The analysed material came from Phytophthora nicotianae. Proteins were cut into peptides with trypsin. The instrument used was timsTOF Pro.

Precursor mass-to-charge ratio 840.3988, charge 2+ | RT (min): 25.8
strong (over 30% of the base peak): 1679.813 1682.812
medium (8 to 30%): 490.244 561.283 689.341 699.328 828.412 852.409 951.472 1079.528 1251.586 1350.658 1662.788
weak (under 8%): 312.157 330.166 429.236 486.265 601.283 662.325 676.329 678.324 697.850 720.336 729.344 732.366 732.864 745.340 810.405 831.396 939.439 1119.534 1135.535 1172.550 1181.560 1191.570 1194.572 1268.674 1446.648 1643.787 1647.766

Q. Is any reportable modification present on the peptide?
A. None.

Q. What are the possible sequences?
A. ESLVGDQVYQAPMSR [0.90]

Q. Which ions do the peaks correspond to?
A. y4 490.244; y5 561.283; y6 689.341; y7 852.409; y8 951.472; y9 1079.528; y10 1194.572; y11 1251.586; y12 1350.658; y13^2 732.366; b3 330.166; b4 429.236; b5 486.265; b6 601.283; b7 729.344; b8 828.412; b10 1119.534; b3-H2O 312.157; b8-H2O 810.405; b11-H2O 1172.550; parent-H2O^2 831.396; parent 1679.813

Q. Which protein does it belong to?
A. Transmembrane protein 70 (AM587_10017474, A0A0W8CJ88), residues 73 to 87; number of other genes with the same peptide: 1.

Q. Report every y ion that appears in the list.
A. y4, y5, y6, y7, y8, y9, y10, y11, y12 and y13.

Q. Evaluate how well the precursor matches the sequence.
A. Using the theoretical m/z of 840.4065, one obtains an error of -9.2 ppm.